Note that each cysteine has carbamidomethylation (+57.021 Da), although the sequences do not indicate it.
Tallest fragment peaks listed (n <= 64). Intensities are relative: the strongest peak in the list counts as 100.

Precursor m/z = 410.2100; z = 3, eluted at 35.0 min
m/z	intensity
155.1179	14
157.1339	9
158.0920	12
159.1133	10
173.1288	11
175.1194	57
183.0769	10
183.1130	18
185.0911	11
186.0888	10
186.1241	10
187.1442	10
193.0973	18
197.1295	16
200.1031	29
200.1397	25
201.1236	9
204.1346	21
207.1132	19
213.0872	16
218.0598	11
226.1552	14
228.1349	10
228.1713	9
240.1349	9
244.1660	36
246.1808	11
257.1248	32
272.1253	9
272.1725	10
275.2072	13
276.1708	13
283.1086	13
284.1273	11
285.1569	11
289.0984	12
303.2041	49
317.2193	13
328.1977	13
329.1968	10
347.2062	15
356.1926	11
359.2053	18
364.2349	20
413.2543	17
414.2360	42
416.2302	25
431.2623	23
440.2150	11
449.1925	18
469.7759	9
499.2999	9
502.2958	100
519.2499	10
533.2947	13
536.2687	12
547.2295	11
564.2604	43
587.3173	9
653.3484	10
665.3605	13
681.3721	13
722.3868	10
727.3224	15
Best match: KFACGYAQGVK
Est. probability: 99%
Alternatives: none
PTMs: only the fixed ones
Elemental formula: C55H85N15O15S
Theoretical neutral mass: 1227.6070 Da
Explained intensity: 40%
Backbone bonds with an ion: 8 of 10
Neutral mass: 1227.608 Da
Assigned peaks:
* 228.1713 = y2-H2O+
* 246.1808 = y2+
* 257.1248 = internal-AQG
* 276.1708 = b2+
* 285.1569 = internal-QGV
* 289.0984 = internal-ACG
* 303.2041 = y3+
* 329.1968 = b3-H2O+
* 347.2062 = b3+
* 356.1926 = internal-AQGV
* 414.2360 = y4-NH3+
* 431.2623 = y4+
* 502.2958 = y5+
* 536.2687 = a5+
* 547.2295 = b5-NH3+
* 564.2604 = b5+
* 665.3605 = y6+
* 722.3868 = y7+
* 727.3224 = b6+

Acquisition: The digest was prepared with trypsin. Acquisition was done on Q Exactive.